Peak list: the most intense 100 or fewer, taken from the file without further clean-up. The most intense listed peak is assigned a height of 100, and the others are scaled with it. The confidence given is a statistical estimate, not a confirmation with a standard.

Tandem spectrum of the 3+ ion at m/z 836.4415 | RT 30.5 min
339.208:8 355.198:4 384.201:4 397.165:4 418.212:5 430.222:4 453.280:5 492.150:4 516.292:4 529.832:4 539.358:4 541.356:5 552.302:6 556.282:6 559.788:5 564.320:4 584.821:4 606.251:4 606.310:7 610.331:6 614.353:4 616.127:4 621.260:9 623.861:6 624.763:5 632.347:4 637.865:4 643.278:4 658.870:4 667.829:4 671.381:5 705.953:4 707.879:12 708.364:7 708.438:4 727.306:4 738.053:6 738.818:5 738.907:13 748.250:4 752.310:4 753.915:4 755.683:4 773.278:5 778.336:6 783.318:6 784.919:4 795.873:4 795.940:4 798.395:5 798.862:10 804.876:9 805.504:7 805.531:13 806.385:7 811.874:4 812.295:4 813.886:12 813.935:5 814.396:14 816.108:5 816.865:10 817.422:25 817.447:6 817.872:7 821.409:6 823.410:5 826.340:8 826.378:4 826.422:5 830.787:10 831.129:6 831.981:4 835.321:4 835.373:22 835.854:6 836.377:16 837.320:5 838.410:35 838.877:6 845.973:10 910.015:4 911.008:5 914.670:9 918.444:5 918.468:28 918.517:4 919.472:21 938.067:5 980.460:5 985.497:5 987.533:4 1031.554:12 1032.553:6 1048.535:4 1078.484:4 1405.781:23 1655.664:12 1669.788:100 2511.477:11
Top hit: AKPVAAPVASSNPSGAAITGATASDAPK (0.90)
Formula: C107H179N31O38 | Calculated monoisotopic mass: 2506.3027 Da | Precursor error: -0.0 ppm | Intensity explained: 18% | Order taken from the database: A1-A6, P7-A9, S10-N12, P13-A16, G20-A21, T22-K28
Peak identities: y9 (817.422); y10 (918.444); y11 (1031.554); y16 2+ (707.879); y22 2+ (985.497); b9 (805.504); b16 (1405.781); b17 2+ (738.907); b19 2+ (845.973); b21 2+ (910.015); b15-H2O 2+ (658.870); b23-NH3 2+ (987.533); parent-NH3 3+ (830.787); parent-NH3 3+ isotope (831.129); y11 isotope (1032.553)

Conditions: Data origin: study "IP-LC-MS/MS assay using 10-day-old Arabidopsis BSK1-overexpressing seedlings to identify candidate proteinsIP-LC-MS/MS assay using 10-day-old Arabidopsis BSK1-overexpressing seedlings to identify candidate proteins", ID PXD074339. The material is from Arabidopsis thaliana. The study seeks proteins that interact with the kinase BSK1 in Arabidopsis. Experimental condition: material: seedlings; time: 10 days; extract: anti-GFP immunoprecipitation. The proteins were cleaved with trypsin. Instrument and fragmentation method: timsTOF Pro, CID.